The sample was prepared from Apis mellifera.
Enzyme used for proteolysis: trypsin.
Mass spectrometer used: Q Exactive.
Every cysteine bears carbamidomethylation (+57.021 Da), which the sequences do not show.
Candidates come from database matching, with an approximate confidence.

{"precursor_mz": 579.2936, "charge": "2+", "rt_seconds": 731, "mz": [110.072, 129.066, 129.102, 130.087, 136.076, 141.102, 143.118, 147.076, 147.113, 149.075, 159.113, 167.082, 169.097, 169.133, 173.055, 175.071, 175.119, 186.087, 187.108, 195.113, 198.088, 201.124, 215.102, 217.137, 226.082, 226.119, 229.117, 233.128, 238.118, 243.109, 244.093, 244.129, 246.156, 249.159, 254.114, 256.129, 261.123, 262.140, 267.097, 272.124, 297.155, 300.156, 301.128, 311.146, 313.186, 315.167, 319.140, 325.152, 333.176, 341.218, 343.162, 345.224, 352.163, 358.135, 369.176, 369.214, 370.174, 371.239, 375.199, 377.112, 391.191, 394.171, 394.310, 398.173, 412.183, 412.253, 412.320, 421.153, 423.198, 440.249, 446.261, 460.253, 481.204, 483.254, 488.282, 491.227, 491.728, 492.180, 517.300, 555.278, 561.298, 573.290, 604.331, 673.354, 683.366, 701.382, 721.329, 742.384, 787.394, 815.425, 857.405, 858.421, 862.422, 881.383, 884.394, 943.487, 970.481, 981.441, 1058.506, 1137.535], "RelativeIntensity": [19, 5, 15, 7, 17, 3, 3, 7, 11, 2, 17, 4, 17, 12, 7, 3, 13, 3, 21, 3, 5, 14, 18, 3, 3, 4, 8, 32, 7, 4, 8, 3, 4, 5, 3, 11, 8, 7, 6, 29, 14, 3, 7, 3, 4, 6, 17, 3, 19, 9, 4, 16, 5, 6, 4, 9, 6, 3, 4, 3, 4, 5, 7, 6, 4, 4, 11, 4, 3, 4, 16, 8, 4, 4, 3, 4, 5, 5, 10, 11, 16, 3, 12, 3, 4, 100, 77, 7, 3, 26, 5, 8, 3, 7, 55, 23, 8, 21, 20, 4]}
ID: VDGANPSAIADK, probability 99%
Mods: none
Chemical formula: C48H80N14O19
Calculated monoisotopic mass: 1156.5724 Da
Precursor mass error: +0.2 ppm
Bond coverage: 11 of 11
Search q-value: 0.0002
Precursor neutral mass: 1156.573 Da
Residues whose order the peaks leave open: none
Fragment matches: 129.10 is y1-H2O | 130.09 is y1-NH3 | 147.11 is y1 | 187.11 is a2 | 215.10 is b2 | 238.12 is int PSA-H2O | 243.11 is int GAN | 244.09 is int DGA | 244.13 is a3 | 254.11 is b3-H2O | 256.13 is int PSA | 262.14 is y2 | 272.12 is b3 | 300.16 is int IAD | 315.17 is y3-H2O | 325.15 is b4-H2O | 333.18 is y3 | 343.16 is b4 | 358.14 is int DGAN | 369.21 is int PSAI | 370.17 is int ANPS | 440.25 is int PSAIA | 446.26 is y4 | 517.30 is y5 | 555.28 is int PSAIAD | 604.33 is y6 | 683.37 is y7-H2O | 701.38 is y7 | 815.43 is y8 | 943.49 is y10 | 1058.51 is y11